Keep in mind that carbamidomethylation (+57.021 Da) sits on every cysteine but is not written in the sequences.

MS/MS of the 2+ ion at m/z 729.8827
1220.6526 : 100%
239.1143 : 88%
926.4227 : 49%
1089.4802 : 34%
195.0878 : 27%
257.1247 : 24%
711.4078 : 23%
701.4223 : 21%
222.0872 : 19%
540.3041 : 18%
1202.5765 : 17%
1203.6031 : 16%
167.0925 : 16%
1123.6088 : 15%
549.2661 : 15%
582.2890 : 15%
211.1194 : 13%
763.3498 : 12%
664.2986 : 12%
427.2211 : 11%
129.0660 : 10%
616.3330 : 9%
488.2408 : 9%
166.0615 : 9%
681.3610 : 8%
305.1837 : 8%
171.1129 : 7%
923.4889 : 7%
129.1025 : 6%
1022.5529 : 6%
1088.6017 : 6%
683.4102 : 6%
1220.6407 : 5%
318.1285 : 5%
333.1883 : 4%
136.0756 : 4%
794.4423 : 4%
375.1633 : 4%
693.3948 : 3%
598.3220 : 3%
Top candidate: THPTVELVNYTGK (high)
Modifications: none; Molecular formula: C65H103N17O21; Calculated mass: 1457.7514 Da; Mass error: -0.4 ppm; Explained intensity: 45%; Backbone bonds with an ion: 8 of 12; From protein: Uncharacterized protein LOC113500911 (LOC113500911, A0A7E5WAG9); Location: 98-110; Precursor neutral mass: 1457.751 Da; Residues the ladder does not order: T1-H2, N9-Y10, T11-K13
Fragment assignments:
  129.1025 y1-18
  136.0756 imm(Y)
  211.1194 a2
  239.1143 b2
  305.1837 y3
  427.2211 internal-PTVE
  540.3041 internal-PTVEL
  582.2890 y5
  681.3610 y6
  794.4423 y7
  923.4889 y8
  1022.5529 y9
  1123.6088 y10
  1220.6526 y11

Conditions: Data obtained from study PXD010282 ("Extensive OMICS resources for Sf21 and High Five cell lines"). The study's record names Spodoptera frugiperda and Trichoplusia ni. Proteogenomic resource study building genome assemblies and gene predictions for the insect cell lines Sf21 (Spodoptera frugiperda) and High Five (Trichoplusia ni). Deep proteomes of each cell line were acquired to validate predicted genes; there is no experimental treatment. Experimental condition: strain: High Five; material: cells; extract: tryptic peptides, high pH reversed-phase prefractionated; method: MaxQuant Andromeda peak list, HCD FTMS. Enzymatic digestion was performed using trypsin. Fragment m/z values are singly charged equivalents where a charge could be assigned, and as recorded otherwise.